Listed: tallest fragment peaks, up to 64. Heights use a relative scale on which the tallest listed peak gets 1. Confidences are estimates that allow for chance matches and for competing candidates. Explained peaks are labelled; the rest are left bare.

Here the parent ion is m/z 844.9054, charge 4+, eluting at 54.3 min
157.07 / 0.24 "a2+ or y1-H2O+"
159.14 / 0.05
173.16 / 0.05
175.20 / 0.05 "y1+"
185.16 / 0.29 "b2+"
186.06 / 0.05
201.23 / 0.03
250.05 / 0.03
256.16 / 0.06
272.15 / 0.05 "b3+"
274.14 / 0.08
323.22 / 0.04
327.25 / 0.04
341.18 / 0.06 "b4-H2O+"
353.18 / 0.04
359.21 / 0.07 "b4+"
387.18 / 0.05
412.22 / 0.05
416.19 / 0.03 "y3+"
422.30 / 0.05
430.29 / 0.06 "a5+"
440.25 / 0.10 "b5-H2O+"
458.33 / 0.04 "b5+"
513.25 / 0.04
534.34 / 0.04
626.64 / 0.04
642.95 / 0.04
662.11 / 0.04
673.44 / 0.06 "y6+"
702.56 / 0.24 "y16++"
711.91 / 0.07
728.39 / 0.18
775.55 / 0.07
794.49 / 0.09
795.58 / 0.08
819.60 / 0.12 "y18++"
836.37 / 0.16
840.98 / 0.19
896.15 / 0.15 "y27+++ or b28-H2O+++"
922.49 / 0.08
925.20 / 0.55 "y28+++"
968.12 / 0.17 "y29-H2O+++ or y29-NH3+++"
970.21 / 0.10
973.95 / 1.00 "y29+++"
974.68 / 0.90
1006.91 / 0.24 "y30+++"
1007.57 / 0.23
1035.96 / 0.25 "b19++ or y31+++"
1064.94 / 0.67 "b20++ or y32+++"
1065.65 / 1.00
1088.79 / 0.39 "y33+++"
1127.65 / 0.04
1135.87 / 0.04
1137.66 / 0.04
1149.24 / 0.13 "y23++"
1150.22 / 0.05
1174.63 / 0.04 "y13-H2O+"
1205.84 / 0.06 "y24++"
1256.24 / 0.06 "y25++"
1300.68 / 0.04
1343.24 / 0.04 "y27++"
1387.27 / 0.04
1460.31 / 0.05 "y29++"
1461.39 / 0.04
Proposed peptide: LASSVFSSSTLETEHYPHPGGGGSSGSSGSLIQR [0.99]
Formula: C143H222N42O53; Error: -1.3 ppm; Cleavages seen: 15 of 33; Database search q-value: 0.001; Measured neutral mass: 3375.592 Da; Residues the ladder does not order: E12-Y16, P17-H18, P19-S28, G29-L31, I32-Q33

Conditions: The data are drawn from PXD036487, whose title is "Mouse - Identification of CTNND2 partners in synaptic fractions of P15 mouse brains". Sample from Mus musculus. Recorded for this sample: strain: Swiss; material: brain synaptic membrane fraction; time: postnatal day 15. Proteolytic enzyme: trypsin. Instrument used: Orbitrap Fusion. Fragmentation used: HCD. Expect fragment mass errors of up to 0.5 m/z.